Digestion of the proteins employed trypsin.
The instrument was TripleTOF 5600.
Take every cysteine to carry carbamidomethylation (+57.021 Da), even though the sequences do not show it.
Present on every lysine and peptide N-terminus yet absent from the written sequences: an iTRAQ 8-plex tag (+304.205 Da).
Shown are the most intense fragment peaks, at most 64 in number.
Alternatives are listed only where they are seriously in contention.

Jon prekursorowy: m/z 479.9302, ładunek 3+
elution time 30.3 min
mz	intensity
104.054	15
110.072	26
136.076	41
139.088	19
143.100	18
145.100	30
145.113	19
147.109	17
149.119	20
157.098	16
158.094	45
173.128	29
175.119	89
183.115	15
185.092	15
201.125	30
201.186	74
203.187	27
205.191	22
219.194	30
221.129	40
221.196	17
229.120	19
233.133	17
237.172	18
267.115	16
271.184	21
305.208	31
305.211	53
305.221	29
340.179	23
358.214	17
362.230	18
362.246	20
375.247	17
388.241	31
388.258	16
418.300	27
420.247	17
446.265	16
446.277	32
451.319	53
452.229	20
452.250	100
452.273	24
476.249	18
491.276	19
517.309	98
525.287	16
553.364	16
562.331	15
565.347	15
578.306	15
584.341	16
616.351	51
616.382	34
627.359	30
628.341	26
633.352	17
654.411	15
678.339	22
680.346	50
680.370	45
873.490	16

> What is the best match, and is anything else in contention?
M[+15.9949]LDLQAASLR, probability 0.99

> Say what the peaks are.
104.054: immonium M
158.094: y1-NH3
175.119: y1
271.184: y2-NH3
358.214: y3-NH3
446.277: y4
452.250: b1
517.309: y5
565.347: b2
627.359: y6-H2O
628.341: y6-NH3
680.370: b3
873.490: y8

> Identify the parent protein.
SH3 domain-containing protein (ABI3, A0ABI8A5P4), residues 75 to 84.

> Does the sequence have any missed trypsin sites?
No site was missed.